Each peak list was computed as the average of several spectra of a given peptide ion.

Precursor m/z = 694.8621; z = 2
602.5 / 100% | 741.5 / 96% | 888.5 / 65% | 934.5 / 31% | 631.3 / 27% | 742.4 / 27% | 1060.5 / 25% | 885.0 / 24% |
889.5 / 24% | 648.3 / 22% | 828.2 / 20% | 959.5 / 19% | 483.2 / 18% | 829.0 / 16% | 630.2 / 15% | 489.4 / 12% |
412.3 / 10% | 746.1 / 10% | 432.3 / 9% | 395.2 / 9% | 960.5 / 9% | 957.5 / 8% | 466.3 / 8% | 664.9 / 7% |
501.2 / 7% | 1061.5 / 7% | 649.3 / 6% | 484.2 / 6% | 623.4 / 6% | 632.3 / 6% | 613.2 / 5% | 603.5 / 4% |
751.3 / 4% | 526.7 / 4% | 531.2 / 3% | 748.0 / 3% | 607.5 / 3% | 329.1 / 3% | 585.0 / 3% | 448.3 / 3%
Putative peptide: DNVTAFPLVQER (near certain)
PTMs: none; Chemical formula: C61H97N17O20; Calculated monoisotopic mass: 1387.7096 Da; Intensity explained: 59%; Backbone bonds with an ion: 6 of 11
Peak assignments: 432.3 y3, 531.2 y4, 741.5 y6, 888.5 y7, 959.5 y8, 1060.5 y9, 329.1 b3, 501.2 b5, 648.3 b6, 957.5 b9, 412.3 b4-H2O, 483.2 b5-H2O, 630.2 b6-H2O, 631.3 b6-NH3, 632.3 b6-NH3 isotope, 649.3 b6 isotope, 742.4 y6 isotope, 889.5 y7 isotope, 960.5 y8 isotope, 1061.5 y9 isotope

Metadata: organism=Escherichia coli. Fragmentation by CID. Low-resolution MS/MS; allow 0.5 m/z on fragment masses.